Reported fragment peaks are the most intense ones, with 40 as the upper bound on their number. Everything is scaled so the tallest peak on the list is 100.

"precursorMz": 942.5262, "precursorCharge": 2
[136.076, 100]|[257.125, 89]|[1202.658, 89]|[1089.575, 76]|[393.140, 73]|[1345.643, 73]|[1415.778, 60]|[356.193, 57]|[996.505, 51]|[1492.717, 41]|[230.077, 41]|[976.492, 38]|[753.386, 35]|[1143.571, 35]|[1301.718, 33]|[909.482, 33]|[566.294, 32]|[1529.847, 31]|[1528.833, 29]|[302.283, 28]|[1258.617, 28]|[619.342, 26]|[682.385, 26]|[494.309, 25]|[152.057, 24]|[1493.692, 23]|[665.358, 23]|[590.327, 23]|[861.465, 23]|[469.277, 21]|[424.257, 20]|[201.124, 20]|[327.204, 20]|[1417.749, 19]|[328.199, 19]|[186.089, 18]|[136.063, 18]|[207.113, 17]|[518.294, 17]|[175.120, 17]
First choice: AGQVLNVILDEITNSVAK 99%
Mods: none
Formula: C82H142N22O28
Cleavages seen: 10 of 17
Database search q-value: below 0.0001
Observed mass: 1883.038 Da
Stretches of unproven order: A1-Q3, E11-I12, N14-K18
Peaks accounted for:
[136.076, 100] = none|[257.125, 89] = b3|[1202.658, 89] = y11|[1089.575, 76] = y10|[393.140, 73] = none|[1345.643, 73] = none|[1415.778, 60] = y13|[356.193, 57] = b4|[996.505, 51] = none|[1492.717, 41] = none|[230.077, 41] = none|[976.492, 38] = y9|[753.386, 35] = none|[1143.571, 35] = none|[1301.718, 33] = y12|[909.482, 33] = none|[566.294, 32] = b6-NH3|[1529.847, 31] = y14 13C|[1528.833, 29] = y14|[302.283, 28] = none|[1258.617, 28] = none|[619.342, 26] = y6|[682.385, 26] = b7|[494.309, 25] = none|[152.057, 24] = none|[1493.692, 23] = none|[665.358, 23] = b7-NH3|[590.327, 23] = none|[861.465, 23] = y8|[469.277, 21] = b5|[424.257, 20] = none|[201.124, 20] = y2-NH3|[327.204, 20] = internal VLN|[1417.749, 19] = none|[328.199, 19] = a4|[186.089, 18] = internal GQ|[136.063, 18] = none|[207.113, 17] = none|[518.294, 17] = y5|[175.120, 17] = none
Looks chimeric with: NDYFSDFSGVYSQISR (2+), giving 175.12 = y1, 230.08 = b2, 393.14 = b3, 590.33 = y5, 753.39 = y6, 909.48 = y8, 996.51 = y9, 1143.57 = y10, 1345.64 = y12

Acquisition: Proteolysis: trypsin. How were the spectra acquired? On Q Exactive HF-X, using HCD.